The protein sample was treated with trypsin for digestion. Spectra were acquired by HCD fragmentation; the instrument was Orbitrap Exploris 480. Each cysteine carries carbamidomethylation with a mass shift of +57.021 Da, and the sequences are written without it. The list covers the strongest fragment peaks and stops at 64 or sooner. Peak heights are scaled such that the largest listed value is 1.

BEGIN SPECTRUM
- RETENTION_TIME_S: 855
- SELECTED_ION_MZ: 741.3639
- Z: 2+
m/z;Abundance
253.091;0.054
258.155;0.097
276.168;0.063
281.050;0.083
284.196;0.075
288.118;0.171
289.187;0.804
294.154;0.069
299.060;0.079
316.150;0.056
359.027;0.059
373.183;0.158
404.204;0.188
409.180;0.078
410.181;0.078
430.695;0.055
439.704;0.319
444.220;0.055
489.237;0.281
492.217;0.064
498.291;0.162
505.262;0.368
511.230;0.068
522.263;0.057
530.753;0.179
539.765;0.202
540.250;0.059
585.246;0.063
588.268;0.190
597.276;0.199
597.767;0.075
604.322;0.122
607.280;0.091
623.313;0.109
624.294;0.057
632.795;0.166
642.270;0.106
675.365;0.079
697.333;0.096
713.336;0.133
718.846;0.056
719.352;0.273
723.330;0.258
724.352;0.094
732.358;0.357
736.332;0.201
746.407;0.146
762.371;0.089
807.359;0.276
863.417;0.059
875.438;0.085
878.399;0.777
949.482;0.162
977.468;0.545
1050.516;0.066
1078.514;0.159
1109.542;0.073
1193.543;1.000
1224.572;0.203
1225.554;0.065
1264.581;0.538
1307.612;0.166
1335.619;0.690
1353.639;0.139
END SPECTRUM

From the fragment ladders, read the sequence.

With m/z 741.3639 and charge 2+, the precursor has a neutral mass of 1480.713 Da.

y ions in order from the C-terminus, measured from water plus a proton (19.018):
y(n) 289.187: +270.169 = a gap, left open
y(n) 505.262: +216.075 = maybe D + T, or E + S; order not shown
y(n) 604.322: +99.060 = V
y(n) 675.365: +71.043 = A
y(n) 746.407: +71.042 = A
y(n) 875.438: +129.031 = E
y(n) 1109.542: +234.104 = maybe A + Y, or F + S, or H + P; order not shown
y(n) 1224.572: +115.030 = D
Last y ion to MH+: 257.15 = maybe E + K, or R + T; order not shown

b ions in order from the N-terminus, measured from a proton (1.007):
b2 258.155: +257.148 = maybe E + K, or R + T; order not shown
b3 373.183: +115.028 = D
b4 444.220: +71.037 = A
b5 607.280: +163.060 = Y
b6 736.332: +129.052 = E
b7 807.359: +71.027 = A
b8 878.399: +71.040 = A
b9 977.468: +99.069 = V
b10 1078.514: +101.046 = T
b11 1193.543: +115.029 = D
b12 1264.581: +71.038 = A
b13 1335.619: +71.038 = A
Subtract the last b ion from the whole peptide (MH+, less water): 128.09 = K

Partial sequence: (257.148 Da)DAYEAAVTDAAK.

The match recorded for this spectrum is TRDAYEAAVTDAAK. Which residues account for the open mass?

257.148: TR, 257.149 by calculation
Its calculated mass is 1480.716 Da, and the precursor gives 1480.713.

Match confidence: 99%
Peaks accounted for: 289.187: y3, 505.262: y5, 604.322: y6, 675.365: y7, 746.407: y8, 875.438: y9, 1109.542: y11, 1224.572: y12, 258.155: b2, 373.183: b3, 444.220: b4, 607.280: b5, 736.332: b6, 807.359: b7, 878.399: b8, 439.704: b8^2+, 977.468: b9, 489.237: b9^2+, 1078.514: b10, 539.765: b10^2+, 1193.543: b11, 597.276: b11^2+, 1264.581: b12, 632.795: b12^2+, 1335.619: b13, 430.695: b8-H2O^2+, 530.753: b10-H2O^2+, 588.268: b11-H2O^2+, 1050.516: a10, 732.358: p-H2O^2+, 288.118: int TDA, 316.150: int VTD